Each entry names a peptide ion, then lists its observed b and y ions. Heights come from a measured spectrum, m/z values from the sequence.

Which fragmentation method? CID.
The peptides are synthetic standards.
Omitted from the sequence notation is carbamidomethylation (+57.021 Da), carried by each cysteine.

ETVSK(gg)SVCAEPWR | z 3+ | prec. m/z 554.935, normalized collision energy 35
458.2510 | 100 y(3)
409.6843 | 85 y(6)++
818.3614 | 75 y(6)
503.2371 | 73 b(8)++
667.3195 | 56 y(10)++
658.3307 | 52 y(5)
459.2185 | 41 y(7)++
587.2936 | 35 y(4)
716.8537 | 32 y(11)++
538.7557 | 21 b(9)++
659.3359 | 18 b(5)
623.8035 | 17 y(9)++
330.1660 | 13 b(3)
361.1983 | 13 y(2)
423.2218 | 13 b(7)++
229.6292 | 10 y(3)++
651.8033 | 10 b(11)++
294.1505 | 9 y(4)++
603.2770 | 9 b(10)++
417.1980 | 6 b(4)
746.3679 | 5 b(6)
175.1190 | 4 y(1)
373.6876 | 4 b(6)++
767.3776 | 4 y(12)++
744.8430 | 3 b(12)++
845.4363 | 3 b(7)
231.0975 | 2 b(2)
329.6690 | 2 y(5)++
917.4298 | 2 y(7)

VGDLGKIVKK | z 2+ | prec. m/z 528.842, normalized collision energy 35
479.3082 | 100 y(9)++
782.4771 | 87 b(8)
910.5720 | 79 b(9)
672.4767 | 68 y(6)
393.2840 | 50 y(7)++
272.1241 | 49 b(3)
450.7975 | 40 y(8)++
683.4086 | 36 b(7)
785.5607 | 32 y(7)
442.2296 | 22 b(5)
487.3603 | 22 y(4)
570.3246 | 16 b(6)
374.2762 | 15 y(3)
275.2078 | 13 y(2)
385.2082 | 12 b(4)
615.4552 | 10 y(5)
900.5877 | 10 y(8)
455.7896 | 9 b(9)++
957.6091 | 7 y(9)
157.0972 | 3 b(2)
285.6659 | 3 b(6)++
391.7422 | 1 b(8)++

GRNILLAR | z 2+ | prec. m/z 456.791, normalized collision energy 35
738.4621 | 100 b(7)
699.4512 | 86 y(6)
667.4250 | 73 b(6)
472.3242 | 71 y(4)
175.1190 | 60 y(1)
554.3409 | 54 b(5)
359.2401 | 45 y(3)
585.4083 | 41 y(5)
246.1561 | 24 y(2)
214.1299 | 21 b(2)
328.1728 | 19 b(3)
428.2798 | 16 y(7)++
334.2161 | 14 b(6)++
441.2568 | 12 b(4)
369.7347 | 9 b(7)++
293.2078 | 4 y(5)++
277.6741 | 2 b(5)++

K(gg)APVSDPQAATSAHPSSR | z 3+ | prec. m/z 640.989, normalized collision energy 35
804.3923 | 100 y(16)++
605.3022 | 21 y(12)++
314.1823 | 19 b(2)
446.2358 | 8 y(4)
706.3317 | 7 y(14)++
583.2947 | 4 y(5)
712.3624 | 4 b(6)
738.3655 | 4 b(14)++
741.3638 | 3 y(7)
842.4115 | 3 y(8)
1209.5970 | 3 y(12)
510.3035 | 2 b(4)
540.2776 | 2 b(10)++
654.3318 | 2 y(6)
662.8157 | 2 y(13)++
913.4486 | 2 y(9)
457.2279 | 1 y(9)++
492.7465 | 1 y(10)++
504.7591 | 1 b(9)++
755.8658 | 1 y(15)++
839.9108 | 1 y(17)++
984.4857 | 1 y(10)

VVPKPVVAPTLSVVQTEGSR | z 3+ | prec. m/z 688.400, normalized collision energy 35
776.3897 | 100 y(7)
757.9689 | 64 b(15)++
873.0140 | 56 b(17)++
808.4927 | 42 b(16)++
677.3213 | 41 y(6)
549.2627 | 34 y(5)
644.4054 | 34 b(13)++
901.5247 | 32 b(18)++
594.8712 | 29 b(12)++
790.5186 | 25 b(8)
448.2150 | 23 y(4)
962.4902 | 22 y(9)
319.1725 | 16 y(3)
620.4130 | 16 b(6)
551.3552 | 15 b(11)++
637.3409 | 14 y(12)++
875.4581 | 14 y(8)
521.3446 | 10 b(5)
438.2327 | 9 y(8)++
719.4814 | 9 b(7)
494.8131 | 7 b(10)++
945.0408 | 6 b(19)++
395.7629 | 5 b(8)++
481.7487 | 5 y(9)++
933.0282 | 5 y(18)++
262.1510 | 4 y(2)
672.8595 | 4 y(13)++
693.9396 | 4 b(14)++
199.1441 | 3 b(2)
296.1969 | 3 b(3)
820.4543 | 3 y(16)++
988.6190 | 3 b(10)
339.1643 | 2 y(6)++
444.2893 | 2 b(9)++
538.2908 | 2 y(10)++
887.5713 | 2 b(9)
1101.7030 | 2 b(11)
424.2918 | 1 b(4)
771.9279 | 1 y(15)++
1075.5742 | 1 y(10)
1188.7351 | 1 b(12)

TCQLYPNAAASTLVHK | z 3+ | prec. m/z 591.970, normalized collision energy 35
756.9121 | 100 y(14)++
692.8828 | 39 y(13)++
636.3408 | 29 y(12)++
554.8091 | 25 y(11)++
262.0856 | 14 b(2)
684.4039 | 11 y(6)
666.2916 | 10 b(5)
755.4410 | 10 y(7)
503.2282 | 8 b(4)
390.1442 | 6 b(3)
826.4781 | 6 y(8)
1108.6110 | 4 y(11)
814.3985 | 3 b(15)++
284.1717 | 2 y(2)
383.2401 | 2 y(3)
413.7427 | 2 y(8)++
496.3242 | 2 y(4)
877.3873 | 2 b(7)
948.4244 | 2 b(8)
378.2242 | 1 y(7)++
449.2613 | 1 y(9)++
506.2827 | 1 y(10)++
597.3719 | 1 y(5)
897.5153 | 1 y(9)